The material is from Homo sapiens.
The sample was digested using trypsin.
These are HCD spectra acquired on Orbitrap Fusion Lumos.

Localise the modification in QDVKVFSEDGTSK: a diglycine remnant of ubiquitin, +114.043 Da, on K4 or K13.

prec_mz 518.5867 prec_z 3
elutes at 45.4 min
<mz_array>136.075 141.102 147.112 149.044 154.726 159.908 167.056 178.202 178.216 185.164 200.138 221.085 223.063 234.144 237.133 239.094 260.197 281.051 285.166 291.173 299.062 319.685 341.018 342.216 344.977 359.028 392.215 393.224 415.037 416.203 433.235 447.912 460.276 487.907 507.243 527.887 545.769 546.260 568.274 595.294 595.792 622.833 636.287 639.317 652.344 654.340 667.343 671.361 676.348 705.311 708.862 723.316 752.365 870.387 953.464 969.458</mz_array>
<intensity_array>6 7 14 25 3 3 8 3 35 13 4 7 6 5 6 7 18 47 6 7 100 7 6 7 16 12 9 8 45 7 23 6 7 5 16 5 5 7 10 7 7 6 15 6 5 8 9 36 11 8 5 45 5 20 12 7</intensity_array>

Answer: K4 (QDVK[GG]VFSEDGTSK). There is a fit between y5 at 507.243, y7 at 723.316 and y8 at 870.387 and K4, and none between y5 at 507.243, y7 at 723.316 and y8 at 870.387 and K13.

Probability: 99%
Fragment assignments: y1 (147.112), y2 (234.144), y4 (392.215), y5 (507.243), b4-17 (568.274), y6 (636.287), b5-17 (667.343), y7-18 (705.311), y7 (723.316), y8 (870.387), y9 (969.458)